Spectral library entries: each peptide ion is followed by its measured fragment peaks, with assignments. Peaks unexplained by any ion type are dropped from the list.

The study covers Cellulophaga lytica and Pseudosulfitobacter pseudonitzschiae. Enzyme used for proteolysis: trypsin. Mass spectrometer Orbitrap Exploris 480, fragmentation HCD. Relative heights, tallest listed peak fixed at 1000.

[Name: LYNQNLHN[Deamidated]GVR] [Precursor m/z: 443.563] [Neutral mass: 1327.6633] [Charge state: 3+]
ProductMz  Relative  ion
136.08  1000  immonium Y
175.12  781  y1
249.16  524  a2
526.77  496  y9^2+
583.29  480  y5
446.24  462  y4
101.07  365  immonium Q
518.26  342  y9-NH3^2+
810.43  313  y7
331.21  284  y3
608.30  282  y10^2+
158.09  208  y1-NH3
110.07  156  immonium H
Match confidence: 0.99

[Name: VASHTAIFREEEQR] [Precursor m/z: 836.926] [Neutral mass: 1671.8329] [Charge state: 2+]
ProductMz  Relative  ion
828.41  1000  prec-NH3^2+
303.18  558  y2
827.92  490  prec-H2O^2+
1370.67  434  b12
175.12  219  y1
432.22  180  y3
1241.64  177  b11
1498.72  139  b13
561.26  119  y4
1261.62  98  y10-NH3
1160.58  97  y9-NH3
1112.59  95  b10
567.28  92  b6
976.45  83  y7-NH3
496.25  78  b5
751.87  67  y12^2+
708.36  64  y11^2+
690.31  62  y5
699.84  62  y11-NH3^2+
743.36  60  y12-NH3^2+
367.21  60  a4
680.37  56  b7
110.07  56  immonium H
549.28  56  b6-H2O
395.20  54  b4
1342.68  54  a12
1089.53  46  y8-NH3
672.30  42  y5-H2O
983.54  36  b9
1470.74  36  a13
Match confidence: 0.99

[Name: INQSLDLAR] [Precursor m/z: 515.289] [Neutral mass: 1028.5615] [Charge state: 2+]
ProductMz  Relative  ion
674.38  1000  y6
802.44  722  y7
916.49  560  y8
474.27  494  y4
587.35  453  y5
359.24  304  y3
228.13  256  b2
785.42  223  y7-NH3
175.12  196  y1
392.72  165  y7-H2O^2+
899.46  157  y8-NH3
101.07  144  immonium Q
243.11  125  int NQ
211.11  120  b2-NH3
246.16  115  y2
200.14  78  a2
458.75  63  y8^2+
Match confidence: 0.99